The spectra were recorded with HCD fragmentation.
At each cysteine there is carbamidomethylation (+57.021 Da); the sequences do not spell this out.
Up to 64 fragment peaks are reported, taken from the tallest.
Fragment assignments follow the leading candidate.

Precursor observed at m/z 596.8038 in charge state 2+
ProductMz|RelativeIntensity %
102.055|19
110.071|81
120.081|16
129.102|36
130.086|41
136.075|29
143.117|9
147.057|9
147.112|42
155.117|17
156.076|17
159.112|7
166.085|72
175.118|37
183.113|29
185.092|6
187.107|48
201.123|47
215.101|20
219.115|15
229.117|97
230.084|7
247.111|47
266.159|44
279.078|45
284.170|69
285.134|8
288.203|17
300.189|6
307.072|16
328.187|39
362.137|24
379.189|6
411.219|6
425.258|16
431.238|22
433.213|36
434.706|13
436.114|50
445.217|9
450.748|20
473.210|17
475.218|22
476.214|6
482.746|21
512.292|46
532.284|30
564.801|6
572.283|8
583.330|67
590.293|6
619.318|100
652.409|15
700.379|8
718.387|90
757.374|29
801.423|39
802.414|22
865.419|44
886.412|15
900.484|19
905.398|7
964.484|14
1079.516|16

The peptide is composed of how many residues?
The peptide is 10 residues long.

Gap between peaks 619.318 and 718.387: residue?
Gap of 99.069 observed, consistent with residue mass 99.068 for valine (V).

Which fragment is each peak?
| m/z | ion |
|---|---|
| 110.071 | H immonium |
| 120.081 | F immonium |
| 129.102 | y1-H2O |
| 130.086 | y1-NH3 |
| 147.112 | y1 |
| 159.112 | internal VS-CO |
| 187.107 | internal VS |
| 201.123 | a2 |
| 215.101 | internal DV |
| 219.115 | internal VM[Oxidation]-CO |
| 229.117 | b2 |
| 247.111 | internal VM[Oxidation] |
| 266.159 | y2-H2O |
| 284.170 | y2 |
| 285.134 | internal FH |
| 300.189 | a3 |
| 328.187 | b3 |
| 362.137 | internal DVM[Oxidation] |
| 411.219 | b4-CH4SO |
| 431.238 | y3 |
| 433.213 | y7++ |
| 450.748 | y8-CH4SO++ |
| 473.210 | internal STFH |
| 475.218 | b4 |
| 482.746 | y8++ |
| 532.284 | y4 |
| 564.801 | precursor-CH4SO++ |
| 619.318 | y5 |
| 700.379 | y6-H2O |
| 718.387 | y6 |
| 801.423 | y7-CH4SO |
| 865.419 | y7 |
| 900.484 | y8-CH4SO |
| 964.484 | y8 |
| 1079.516 | y9 |

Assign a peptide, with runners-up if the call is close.
1. LDVM[Oxidation]VSTFHK	99%

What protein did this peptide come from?
Protein S100-A4 (S100A4, P26447), residues 9 to 18.

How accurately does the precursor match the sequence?
The expected m/z is 596.8052, making the error -2.3 ppm.

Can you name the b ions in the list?
b2, b3 and b4.